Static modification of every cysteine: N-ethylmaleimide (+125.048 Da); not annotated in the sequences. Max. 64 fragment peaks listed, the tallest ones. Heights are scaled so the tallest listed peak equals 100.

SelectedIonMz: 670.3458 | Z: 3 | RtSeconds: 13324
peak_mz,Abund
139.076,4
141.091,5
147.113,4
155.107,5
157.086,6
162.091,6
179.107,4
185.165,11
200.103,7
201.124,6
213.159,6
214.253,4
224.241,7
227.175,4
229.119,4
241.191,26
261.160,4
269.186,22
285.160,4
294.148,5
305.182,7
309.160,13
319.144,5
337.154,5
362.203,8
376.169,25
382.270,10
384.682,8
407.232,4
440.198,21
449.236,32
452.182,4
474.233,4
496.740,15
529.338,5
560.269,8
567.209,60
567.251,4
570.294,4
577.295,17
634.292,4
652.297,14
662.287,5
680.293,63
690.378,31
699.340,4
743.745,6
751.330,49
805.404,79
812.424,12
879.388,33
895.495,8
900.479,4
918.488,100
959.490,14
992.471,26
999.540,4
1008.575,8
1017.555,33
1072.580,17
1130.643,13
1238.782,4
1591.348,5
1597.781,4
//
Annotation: 147.113 y1 | 162.091 a1 | 185.165 internal LV-28 | 200.103 internal AQ | 201.124 y2-17 | 213.159 internal LV | 229.119 internal DL | 305.182 y3 | 309.160 a2 | 319.144 b2-18 | 337.154 b2 | 362.203 y4 | 449.236 y5 | 452.182 b3 | 560.269 y6-17 | 567.209 b4 | 577.295 y6 | 652.297 a5 | 662.287 b5-18 | 680.293 b5 | 690.378 y7 | 751.330 b6 | 805.404 y8 | 879.388 b7 | 900.479 y9-18 | 918.488 y9 | 992.471 b8 | 999.540 y10-18 | 1017.555 y10 | 1130.643 y11
Peptide call: [+42.0106]-FFDDLAQLVLDLQSGSAK
ID confidence: probable
Molecular formula: C91H141N21O30
Theoretical neutral mass: 2008.0153 Da
Precursor error: +0.1 ppm
Intensity explained: 70%
Bond coverage: 15 of 17
Protein match: Phagocyte signaling-impaired protein (psidin, Q9VDQ7)
Species: Drosophila melanogaster
Measured neutral mass: 2008.016 Da
Residues the ladder does not order: F1-F2, S16-A17

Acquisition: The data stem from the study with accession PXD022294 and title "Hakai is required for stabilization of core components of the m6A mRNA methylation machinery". The sample analysed here came from Drosophila melanogaster. Sample conditions: strain: S2R+; material: cells; genotype: control knockdown (lacZ dsRNA). Proteolysis was carried out with trypsin. Acquired on Q Exactive Plus with HCD.